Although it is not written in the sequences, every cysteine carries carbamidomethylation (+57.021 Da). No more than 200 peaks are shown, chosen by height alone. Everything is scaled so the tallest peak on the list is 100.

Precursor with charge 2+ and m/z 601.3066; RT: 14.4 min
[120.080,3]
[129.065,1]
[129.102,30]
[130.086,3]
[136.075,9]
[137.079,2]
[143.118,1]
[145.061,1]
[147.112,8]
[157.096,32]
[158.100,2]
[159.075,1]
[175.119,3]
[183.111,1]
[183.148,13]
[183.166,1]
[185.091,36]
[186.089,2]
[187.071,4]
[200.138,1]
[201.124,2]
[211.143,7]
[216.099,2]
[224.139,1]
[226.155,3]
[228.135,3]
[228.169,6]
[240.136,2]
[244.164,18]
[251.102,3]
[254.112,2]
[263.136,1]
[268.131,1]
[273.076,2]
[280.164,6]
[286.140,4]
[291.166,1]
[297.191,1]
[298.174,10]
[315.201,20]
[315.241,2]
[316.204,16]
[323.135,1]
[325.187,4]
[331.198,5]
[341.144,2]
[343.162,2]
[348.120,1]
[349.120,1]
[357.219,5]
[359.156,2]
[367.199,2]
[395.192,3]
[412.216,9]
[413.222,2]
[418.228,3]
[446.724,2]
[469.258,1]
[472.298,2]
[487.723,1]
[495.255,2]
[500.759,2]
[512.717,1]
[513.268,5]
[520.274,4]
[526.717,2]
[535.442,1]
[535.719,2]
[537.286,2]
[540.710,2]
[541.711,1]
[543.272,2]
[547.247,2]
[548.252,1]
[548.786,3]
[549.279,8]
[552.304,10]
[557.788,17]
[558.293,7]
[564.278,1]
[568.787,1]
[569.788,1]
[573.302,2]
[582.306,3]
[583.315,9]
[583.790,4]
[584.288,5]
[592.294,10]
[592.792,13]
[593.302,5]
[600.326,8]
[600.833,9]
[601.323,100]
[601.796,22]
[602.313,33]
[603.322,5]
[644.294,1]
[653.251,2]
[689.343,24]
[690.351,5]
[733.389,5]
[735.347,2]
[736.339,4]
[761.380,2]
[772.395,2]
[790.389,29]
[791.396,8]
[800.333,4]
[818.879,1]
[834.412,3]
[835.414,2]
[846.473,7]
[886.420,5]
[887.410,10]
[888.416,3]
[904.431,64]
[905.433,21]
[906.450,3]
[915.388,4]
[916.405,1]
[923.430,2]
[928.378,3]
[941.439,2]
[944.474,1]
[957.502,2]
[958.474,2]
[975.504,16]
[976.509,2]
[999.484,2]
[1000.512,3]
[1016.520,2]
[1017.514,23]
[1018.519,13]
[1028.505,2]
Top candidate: SPINTSPSSSPK (firm)
Molecular formula: C50H84N14O20 | Precursor error: +0.0 ppm | Intensity explained: 52% | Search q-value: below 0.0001 | Organism: Caenorhabditis elegans | Measured neutral mass: 1200.599 Da | Stretches of unproven order: S6-S8
Peak identities: 129.102 = y1-H2O, 130.086 = y1-NH3, 147.112 = y1, 157.096 = a2, 158.100 = a2 13C, 183.148 = internal-PI-CO, 185.091 = b2, 200.138 = internal-IN-CO, 211.143 = internal-PI, 216.099 = internal-NT, 226.155 = y2-H2O, 228.135 = internal-IN, 244.164 = y2, 280.164 = b3-H2O, 286.140 = internal-TSP, 298.174 = b3, 325.187 = internal-PIN, 331.198 = y3, 359.156 = internal-SPSS, 395.192 = b4-NH3, 412.216 = b4, 413.222 = b4 13C, 418.228 = y4, 495.255 = b5-H2O, 513.268 = b5, 548.786 = y11-H2O++, 549.279 = y11-NH3++, 557.788 = y11++, 558.293 = y11++ 13C, 592.294 = precursor-H2O++, 592.792 = precursor-NH3++, 689.343 = y7, 690.351 = y7 13C, 790.389 = y8, 791.396 = y8 13C, 886.420 = y9-H2O, 887.410 = y9-NH3, 888.416 = y9-NH3 13C, 904.431 = y9, 905.433 = y9 13C, 1017.514 = y10, 1018.519 = y10 13C

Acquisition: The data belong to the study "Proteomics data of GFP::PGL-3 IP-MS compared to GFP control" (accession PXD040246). Organism of origin: Caenorhabditis elegans. Experimental condition: material: embryos; treatment: heat stress (26 °C); extract: GFP-Trap immunoprecipitation. The proteins underwent trypsin digestion. For these measurements the instrument was Orbitrap Exploris 480 and fragmentation was done by HCD.